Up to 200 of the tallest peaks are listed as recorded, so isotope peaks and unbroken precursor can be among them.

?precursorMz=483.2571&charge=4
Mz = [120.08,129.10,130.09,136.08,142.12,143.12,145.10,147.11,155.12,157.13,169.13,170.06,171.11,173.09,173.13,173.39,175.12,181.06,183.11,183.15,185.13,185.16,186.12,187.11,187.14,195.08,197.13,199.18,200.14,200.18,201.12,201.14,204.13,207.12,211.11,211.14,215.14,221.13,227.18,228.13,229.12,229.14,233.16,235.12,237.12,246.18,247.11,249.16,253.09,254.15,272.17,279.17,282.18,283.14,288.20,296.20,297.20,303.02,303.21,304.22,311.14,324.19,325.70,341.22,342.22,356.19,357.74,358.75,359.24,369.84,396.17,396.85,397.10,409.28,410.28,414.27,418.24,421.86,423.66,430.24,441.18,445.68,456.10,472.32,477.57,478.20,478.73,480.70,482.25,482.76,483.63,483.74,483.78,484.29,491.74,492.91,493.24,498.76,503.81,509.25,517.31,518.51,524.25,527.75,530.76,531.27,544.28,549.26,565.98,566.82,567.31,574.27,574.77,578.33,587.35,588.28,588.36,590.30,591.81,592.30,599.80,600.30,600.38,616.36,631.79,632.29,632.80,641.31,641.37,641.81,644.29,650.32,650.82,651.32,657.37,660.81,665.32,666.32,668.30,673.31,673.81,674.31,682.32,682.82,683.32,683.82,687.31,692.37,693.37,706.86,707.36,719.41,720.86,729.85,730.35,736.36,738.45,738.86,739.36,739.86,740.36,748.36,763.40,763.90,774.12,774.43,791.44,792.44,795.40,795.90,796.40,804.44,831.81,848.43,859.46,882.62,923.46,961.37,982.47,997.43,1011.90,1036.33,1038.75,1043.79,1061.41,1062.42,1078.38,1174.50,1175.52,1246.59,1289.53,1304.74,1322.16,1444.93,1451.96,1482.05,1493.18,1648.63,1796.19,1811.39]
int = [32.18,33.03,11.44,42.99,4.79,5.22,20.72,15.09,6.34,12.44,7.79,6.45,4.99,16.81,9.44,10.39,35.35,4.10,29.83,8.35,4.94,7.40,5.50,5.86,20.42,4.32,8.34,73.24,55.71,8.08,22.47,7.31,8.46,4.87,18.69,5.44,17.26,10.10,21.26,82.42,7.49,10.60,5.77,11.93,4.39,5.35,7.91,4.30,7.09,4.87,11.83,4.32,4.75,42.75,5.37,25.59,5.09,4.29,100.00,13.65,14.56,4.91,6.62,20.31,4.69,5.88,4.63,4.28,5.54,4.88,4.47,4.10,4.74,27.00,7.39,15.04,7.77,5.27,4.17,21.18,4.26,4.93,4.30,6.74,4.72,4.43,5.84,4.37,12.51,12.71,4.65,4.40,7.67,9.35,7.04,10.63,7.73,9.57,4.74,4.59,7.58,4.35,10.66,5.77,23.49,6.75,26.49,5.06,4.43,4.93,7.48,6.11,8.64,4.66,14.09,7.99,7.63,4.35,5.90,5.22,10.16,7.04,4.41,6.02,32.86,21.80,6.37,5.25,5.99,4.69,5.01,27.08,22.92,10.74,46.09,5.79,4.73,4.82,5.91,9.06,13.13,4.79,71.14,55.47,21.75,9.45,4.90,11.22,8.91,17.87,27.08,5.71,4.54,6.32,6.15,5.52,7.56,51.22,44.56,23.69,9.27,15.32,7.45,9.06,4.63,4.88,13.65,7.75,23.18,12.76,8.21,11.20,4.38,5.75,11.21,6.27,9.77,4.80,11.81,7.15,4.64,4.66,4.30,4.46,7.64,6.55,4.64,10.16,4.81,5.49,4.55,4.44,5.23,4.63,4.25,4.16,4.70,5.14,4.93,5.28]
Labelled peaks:
  175.12 y(1)
  200.14 a(2)
  201.14 a(2) iso1
  211.11 b(2)-NH3
  228.13 b(2)
  229.14 b(2) iso1
  303.21 y(2)
  304.22 y(2) iso1
  324.19 b(3)-NH3
  341.22 b(3)
  342.22 b(3) iso1
  418.24 y(3)
  441.18 int(TSDH)
  492.91 y(13)^3+
  493.24 y(13)^3+ iso1
  498.76 y(9)-CH4SO^2+
  517.31 y(4)
  530.76 y(9)^2+
  531.27 y(9)^2+ iso1
  588.28 y(10)^2+
  599.80 y(11)-CH4SO^2+
  600.30 y(11)-CH4SO^2+ iso1
  631.79 y(11)^2+
  632.29 y(11)^2+ iso1
  632.80 y(11)^2+ iso2
  650.32 y(12)-CH4SO^2+
  650.82 y(12)-CH4SO^2+ iso1
  651.32 y(12)-CH4SO^2+ iso2
  673.31 y(12)-H2O^2+
  673.81 y(12)-H2O^2+ iso1
  674.31 y(12)-H2O^2+ iso2
  682.32 y(12)^2+
  682.82 y(12)^2+ iso1
  683.32 y(12)^2+ iso2
  683.82 y(12)^2+ iso3
  706.86 y(13)-CH4SO^2+
  707.36 b(13)^2+
  719.41 y(6)
  729.85 y(13)-H2O^2+
  730.35 y(13)-H2O^2+ iso1
  738.45 b(7)-NH3
  738.86 y(13)^2+
  739.36 y(13)^2+ iso1
  739.86 y(13)^2+ iso2
  740.36 y(13)^2+ iso3
  763.40 y(14)-CH4SO^2+
  763.90 y(14)-CH4SO^2+ iso1
  795.40 y(14)^2+
  795.90 y(14)^2+ iso1
  796.40 y(14)^2+ iso2
  848.43 y(7)-H2O
  859.46 y(8)-CH4SO
  923.46 y(8)
Sequence: LNLIITSDHGM[Oxidation]TTVDKR
Confidence in the match: confident
Mods: oxidation on M11
Calculated mass: 1928.9990 Da
Backbone bonds with an ion: 13 of 16
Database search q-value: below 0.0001
Observed mass: 1928.999 Da

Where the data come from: The digest was prepared with trypsin. The fragmentation method was HCD, and the measurements were made on Orbitrap Fusion.